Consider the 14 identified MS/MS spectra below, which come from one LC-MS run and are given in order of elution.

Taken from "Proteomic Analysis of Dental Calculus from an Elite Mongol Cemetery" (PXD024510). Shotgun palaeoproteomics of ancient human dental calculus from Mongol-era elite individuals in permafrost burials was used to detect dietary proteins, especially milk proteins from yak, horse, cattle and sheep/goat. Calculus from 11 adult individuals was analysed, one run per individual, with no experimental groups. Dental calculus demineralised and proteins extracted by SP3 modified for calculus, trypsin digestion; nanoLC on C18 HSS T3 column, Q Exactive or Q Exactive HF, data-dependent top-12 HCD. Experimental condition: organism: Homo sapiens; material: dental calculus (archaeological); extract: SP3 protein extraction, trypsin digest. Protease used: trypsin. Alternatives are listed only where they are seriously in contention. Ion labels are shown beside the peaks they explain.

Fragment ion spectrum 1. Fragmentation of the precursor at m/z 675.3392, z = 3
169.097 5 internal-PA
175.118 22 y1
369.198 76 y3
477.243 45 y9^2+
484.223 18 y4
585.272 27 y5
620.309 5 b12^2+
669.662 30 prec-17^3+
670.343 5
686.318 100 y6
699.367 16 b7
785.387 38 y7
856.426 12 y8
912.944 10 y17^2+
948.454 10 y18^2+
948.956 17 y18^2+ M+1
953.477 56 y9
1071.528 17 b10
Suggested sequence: KAVEEAAKDEPAVTTDGHR
Est. probability: 99%
Precursor mass error: -0.6 ppm; Order not fixed by the main ion series: V3-A7, K8-E10, G17-H18

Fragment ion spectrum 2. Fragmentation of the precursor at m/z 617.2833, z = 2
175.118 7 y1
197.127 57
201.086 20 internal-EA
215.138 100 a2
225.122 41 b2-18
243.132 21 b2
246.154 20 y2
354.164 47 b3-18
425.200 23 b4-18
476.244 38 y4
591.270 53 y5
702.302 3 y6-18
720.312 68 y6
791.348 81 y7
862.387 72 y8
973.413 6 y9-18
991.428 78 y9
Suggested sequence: EIEAAEDTEAR
Est. probability: 99%
Precursor mass error: -0.0 ppm; Order not fixed by the main ion series: E1-I2, T8-E9

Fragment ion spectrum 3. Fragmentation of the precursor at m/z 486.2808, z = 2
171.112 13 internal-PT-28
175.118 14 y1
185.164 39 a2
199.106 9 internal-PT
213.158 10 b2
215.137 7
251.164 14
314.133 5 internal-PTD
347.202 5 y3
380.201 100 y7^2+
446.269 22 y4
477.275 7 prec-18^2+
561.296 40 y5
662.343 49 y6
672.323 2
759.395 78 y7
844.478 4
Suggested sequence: LVPTDVTAR
Est. probability: 99%
Precursor mass error: +2.4 ppm; Order not fixed by the main ion series: L1-V2, T7-A8

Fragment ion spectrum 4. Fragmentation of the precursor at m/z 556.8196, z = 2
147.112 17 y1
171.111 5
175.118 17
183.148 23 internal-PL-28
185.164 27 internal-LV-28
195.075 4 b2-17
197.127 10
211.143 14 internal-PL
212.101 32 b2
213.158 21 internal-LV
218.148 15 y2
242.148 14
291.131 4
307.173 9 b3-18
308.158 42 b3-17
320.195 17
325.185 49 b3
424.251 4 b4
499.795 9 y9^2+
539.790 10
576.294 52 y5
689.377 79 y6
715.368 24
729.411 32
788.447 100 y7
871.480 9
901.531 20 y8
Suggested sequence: NPLVITQEAK
Est. probability: 99%
Precursor mass error: +0.8 ppm; Order not fixed by the main ion series: T6-E8

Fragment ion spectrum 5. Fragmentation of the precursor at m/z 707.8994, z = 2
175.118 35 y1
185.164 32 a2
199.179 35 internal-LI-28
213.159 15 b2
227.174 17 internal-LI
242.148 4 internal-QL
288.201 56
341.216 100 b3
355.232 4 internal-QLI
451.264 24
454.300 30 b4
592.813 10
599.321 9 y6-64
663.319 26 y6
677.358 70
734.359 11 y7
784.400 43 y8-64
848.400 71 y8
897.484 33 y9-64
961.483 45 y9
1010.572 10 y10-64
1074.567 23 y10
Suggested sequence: LVQLINAGM[Oxidation]NVAR
Est. probability: 99%
Precursor mass error: +5.7 ppm; Order not fixed by the main ion series: L1-V2, G8-A12

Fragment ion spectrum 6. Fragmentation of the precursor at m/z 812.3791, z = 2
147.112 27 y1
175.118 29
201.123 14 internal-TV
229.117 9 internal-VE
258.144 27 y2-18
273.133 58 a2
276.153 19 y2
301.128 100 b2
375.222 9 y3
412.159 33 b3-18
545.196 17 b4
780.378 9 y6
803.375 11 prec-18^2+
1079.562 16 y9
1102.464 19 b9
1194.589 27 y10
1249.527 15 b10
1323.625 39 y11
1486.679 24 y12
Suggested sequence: HYEDTVVEEFVEK
Est. probability: 99%
Precursor mass error: -1.7 ppm; Order not fixed by the main ion series: T5-V7

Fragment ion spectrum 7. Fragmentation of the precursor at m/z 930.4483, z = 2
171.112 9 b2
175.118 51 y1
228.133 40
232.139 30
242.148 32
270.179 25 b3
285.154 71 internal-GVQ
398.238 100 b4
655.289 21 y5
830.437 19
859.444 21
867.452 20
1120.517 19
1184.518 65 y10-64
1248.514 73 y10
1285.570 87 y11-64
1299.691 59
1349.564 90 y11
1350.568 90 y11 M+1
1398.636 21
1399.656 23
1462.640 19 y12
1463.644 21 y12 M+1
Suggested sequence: IGVQLTDSEYVVM[Oxidation]SM[Oxidation]R
Est. probability: 90%
Precursor mass error: +0.8 ppm; Order not fixed by the main ion series: I1-G2, D7-V11, V12-M15

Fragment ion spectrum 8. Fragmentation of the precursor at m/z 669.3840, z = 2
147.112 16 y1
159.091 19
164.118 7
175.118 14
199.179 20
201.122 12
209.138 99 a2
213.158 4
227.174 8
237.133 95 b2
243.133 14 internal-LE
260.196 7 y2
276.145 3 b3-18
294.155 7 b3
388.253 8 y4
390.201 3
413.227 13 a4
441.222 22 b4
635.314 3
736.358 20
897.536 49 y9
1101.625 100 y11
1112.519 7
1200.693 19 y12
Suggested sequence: HVGFPVALEGALK
Est. probability: 99%
Precursor mass error: +2.3 ppm; Order not fixed by the main ion series: P5-E9, G10-A11

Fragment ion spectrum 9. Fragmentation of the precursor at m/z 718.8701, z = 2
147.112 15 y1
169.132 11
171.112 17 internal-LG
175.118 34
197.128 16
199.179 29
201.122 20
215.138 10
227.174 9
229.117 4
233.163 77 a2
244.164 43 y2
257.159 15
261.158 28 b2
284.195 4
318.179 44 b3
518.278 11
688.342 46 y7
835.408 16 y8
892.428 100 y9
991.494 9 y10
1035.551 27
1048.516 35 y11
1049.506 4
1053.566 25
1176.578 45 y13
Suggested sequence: FLGAGVGFGGGC[Carbamidomethyl]LPK
Est. probability: 99%
Precursor mass error: -1.8 ppm; Order not fixed by the main ion series: F1-L2, G9-L13

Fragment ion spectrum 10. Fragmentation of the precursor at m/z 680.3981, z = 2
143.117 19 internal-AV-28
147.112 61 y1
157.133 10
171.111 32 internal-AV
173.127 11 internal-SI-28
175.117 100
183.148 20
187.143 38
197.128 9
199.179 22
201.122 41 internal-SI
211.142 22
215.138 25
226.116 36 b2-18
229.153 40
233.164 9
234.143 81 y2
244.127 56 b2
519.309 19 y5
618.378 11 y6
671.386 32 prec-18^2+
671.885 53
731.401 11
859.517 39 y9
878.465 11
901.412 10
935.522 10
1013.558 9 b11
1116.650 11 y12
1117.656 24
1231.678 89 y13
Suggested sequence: KDGSIAAVVTALSK
Est. probability: 99%
Precursor mass error: +3.5 ppm; Order not fixed by the main ion series: G3-I5, A6-V8, T10-A11

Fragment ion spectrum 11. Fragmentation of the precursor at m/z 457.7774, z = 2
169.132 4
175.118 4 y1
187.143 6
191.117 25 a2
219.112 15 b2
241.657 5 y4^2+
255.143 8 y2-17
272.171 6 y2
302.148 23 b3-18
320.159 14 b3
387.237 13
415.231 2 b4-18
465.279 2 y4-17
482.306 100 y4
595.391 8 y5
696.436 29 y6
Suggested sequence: AFTIPLPR
Est. probability: 99%
Precursor mass error: +1.9 ppm; Order not fixed by the main ion series: A1-F2, P5-L6

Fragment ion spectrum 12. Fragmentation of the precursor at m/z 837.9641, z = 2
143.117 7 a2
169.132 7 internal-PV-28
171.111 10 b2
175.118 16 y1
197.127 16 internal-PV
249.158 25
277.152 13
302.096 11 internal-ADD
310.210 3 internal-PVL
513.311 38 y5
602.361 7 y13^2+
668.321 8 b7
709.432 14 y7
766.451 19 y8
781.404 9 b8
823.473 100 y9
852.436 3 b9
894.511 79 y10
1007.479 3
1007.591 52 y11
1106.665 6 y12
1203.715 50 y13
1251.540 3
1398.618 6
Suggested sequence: GLADDPVLAGGPVPLGAR
Est. probability: 99%
Precursor mass error: +2.1 ppm; Order not fixed by the main ion series: G1-L2, A3-D5, P12-V13, P14-A17

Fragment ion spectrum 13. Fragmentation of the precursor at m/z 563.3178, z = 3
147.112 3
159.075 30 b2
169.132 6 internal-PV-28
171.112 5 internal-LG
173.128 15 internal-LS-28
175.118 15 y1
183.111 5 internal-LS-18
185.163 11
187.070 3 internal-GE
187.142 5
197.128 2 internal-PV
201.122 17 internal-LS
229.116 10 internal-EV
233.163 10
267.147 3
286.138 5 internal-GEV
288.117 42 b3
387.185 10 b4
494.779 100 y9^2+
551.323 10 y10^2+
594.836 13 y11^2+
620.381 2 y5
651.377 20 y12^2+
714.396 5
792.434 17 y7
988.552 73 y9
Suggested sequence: TGEVLSIPVGDKFLGR
Est. probability: 99%
Precursor mass error: +0.7 ppm; Order not fixed by the main ion series: T1-G2, P8-V9, G10-D11, K12-G15

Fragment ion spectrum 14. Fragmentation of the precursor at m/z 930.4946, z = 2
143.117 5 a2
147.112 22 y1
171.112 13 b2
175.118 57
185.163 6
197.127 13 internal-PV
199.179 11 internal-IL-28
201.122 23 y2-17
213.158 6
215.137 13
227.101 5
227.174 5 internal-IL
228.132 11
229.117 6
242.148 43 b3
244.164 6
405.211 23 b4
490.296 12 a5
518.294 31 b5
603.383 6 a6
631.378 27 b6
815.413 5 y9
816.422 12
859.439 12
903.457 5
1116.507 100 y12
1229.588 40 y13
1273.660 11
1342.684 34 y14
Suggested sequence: GLAYILIGEDGEASGPVAK
Est. probability: 90%
Precursor mass error: +3.8 ppm; Order not fixed by the main ion series: G1-L2, G8-D10, G11-A18